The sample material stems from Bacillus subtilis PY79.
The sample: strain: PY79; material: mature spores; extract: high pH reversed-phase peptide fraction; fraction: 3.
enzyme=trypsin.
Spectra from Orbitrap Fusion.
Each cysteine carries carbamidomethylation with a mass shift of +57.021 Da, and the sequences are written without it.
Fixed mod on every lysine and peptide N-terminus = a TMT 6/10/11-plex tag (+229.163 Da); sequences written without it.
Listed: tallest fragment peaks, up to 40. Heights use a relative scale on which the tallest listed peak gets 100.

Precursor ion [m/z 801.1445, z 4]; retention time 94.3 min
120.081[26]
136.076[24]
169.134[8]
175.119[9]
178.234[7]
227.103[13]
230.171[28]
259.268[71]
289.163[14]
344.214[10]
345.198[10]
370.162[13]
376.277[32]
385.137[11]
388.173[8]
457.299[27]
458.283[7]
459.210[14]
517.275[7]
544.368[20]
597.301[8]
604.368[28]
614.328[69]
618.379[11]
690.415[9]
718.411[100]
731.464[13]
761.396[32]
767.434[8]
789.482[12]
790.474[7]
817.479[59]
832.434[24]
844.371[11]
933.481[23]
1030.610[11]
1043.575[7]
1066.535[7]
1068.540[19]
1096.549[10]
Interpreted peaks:
- 718.411: b4+
- 614.328: y5+
- 817.479: b5+
- 761.396: y6+
- 230.171: tag ion
- 604.368: b3+
- 457.299: b2+
- 120.081: immonium F
- 136.076: immonium Y
- 832.434: y7+
- 933.481: y8+
- 289.163: y2+
- 227.103: int PE
- 789.482: a5+
- 1096.549: y9+
- 344.214: b1+
- 175.119: y1+
- 690.415: a4+
- 597.301: y5-NH3+
- 517.275: y4+
- 1043.575: b7+
Match: NLFNVPETSSN[Deamidated]LDINSEYTAFPVENR picked at isotope +1
Chance of being right: 45%
Close rivals: NLFNVPETSSNLDIN[Deamidated]SEYTAFPVENR picked at isotope +1 (confidence 40%); NLFNVPETSSN[Deamidated]LDIN[Deamidated]SEYTAFPVENR (confidence 5%)
A deamidated peptide is hard to tell from a heavier isotope of the unmodified one.
Species: Bacillus subtilis